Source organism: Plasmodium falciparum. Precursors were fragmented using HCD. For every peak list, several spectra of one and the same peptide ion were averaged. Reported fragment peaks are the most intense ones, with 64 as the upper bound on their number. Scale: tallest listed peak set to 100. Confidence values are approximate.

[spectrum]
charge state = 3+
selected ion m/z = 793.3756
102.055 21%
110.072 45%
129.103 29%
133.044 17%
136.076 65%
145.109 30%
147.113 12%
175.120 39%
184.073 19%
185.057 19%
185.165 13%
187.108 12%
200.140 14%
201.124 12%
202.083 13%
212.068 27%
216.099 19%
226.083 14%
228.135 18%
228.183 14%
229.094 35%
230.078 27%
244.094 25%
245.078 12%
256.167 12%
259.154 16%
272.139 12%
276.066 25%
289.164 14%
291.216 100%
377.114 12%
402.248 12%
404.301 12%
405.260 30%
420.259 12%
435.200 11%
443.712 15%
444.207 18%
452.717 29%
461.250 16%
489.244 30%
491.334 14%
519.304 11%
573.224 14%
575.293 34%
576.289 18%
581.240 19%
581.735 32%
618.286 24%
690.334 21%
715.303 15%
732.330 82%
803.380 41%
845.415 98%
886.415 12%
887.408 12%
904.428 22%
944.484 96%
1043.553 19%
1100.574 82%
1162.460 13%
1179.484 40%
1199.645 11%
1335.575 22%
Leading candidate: [iTRAQ4plex]-GGTTNNNTC[Carbamidomethyl]DVGVVINEEANR (0.99)
Chemical formula: C91[13C]3H156N31[15N]O38S; Calculated mass: 2377.1050 Da; Matched intensity: 60%; Bond coverage: 15 of 20
Peak assignments:
| m/z | ion |
|---|---|
| 845.415 | y7 |
| 944.484 | y8 |
| 732.330 | y6 |
| 1100.574 | y10 |
| 803.380 | b7 |
| 1179.484 | b10 |
| 175.120 | y1 |
| 229.094 | internal NN |
| 575.293 | b5 |
| 489.244 | y4 |
| 145.109 | intact tag |
| 276.066 | internal C[Carbamidomethyl]D |
| 244.094 | internal NE |
| 618.286 | y5 |
| 904.428 | b8 |
| 1335.575 | b12 |
| 102.055 | imm. E |
| 216.099 | internal TN |
| 1043.553 | y9 |
| 228.135 | internal IN |
| 576.289 | b5+i |
| 133.044 | imm. C(cam) |
| 461.250 | b4 |
| 259.154 | b2 |
| 715.303 | y6-17 |
| 289.164 | y2 |
| 200.140 | internal IN-28 |
| 226.083 | internal NE-18 |
| 1162.460 | b10-17 |
| 256.167 | internal VGV |
| 377.114 | internal TC[Carbamidomethyl]D |
| 886.415 | b8-18 |
| 887.408 | b8-17 |
| 272.139 | y2-17 |
| 1199.645 | y11 |